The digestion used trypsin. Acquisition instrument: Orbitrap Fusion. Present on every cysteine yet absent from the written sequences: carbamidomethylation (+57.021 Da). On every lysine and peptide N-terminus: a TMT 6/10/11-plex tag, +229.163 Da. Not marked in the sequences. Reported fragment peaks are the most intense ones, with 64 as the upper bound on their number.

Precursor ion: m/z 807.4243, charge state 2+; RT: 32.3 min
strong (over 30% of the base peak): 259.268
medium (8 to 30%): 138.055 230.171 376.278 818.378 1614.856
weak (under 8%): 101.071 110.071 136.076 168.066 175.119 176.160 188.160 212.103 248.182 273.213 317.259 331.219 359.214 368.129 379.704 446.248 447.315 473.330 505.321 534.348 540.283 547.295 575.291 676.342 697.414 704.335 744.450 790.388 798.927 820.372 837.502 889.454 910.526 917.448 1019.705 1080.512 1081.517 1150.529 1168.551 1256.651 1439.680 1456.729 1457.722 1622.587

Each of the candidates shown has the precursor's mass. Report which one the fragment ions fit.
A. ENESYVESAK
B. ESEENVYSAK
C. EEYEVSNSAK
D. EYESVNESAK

The answer is B. b and y ions that find a matching peak: 5 for A, 12 for B, 5 for C and 5 for D.

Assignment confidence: 0.99
Explained peaks: 376.278 y1 +K, 447.315 y2 +A, 534.348 y3 +S, 697.414 y4 +Y, 910.526 y6 +NV, 359.214 b1 +E, 446.248 b2 +S, 575.291 b3 +E, 704.335 b4 +E, 818.378 b5 +N, 917.448 b6 +V, 1080.512 b7 +Y, 1150.529 b8-NH3, 331.219 a1, 547.295 a3, 676.342 a4, 790.388 a5, 889.454 a6, 136.076 Imm-Y, 230.171 whole tag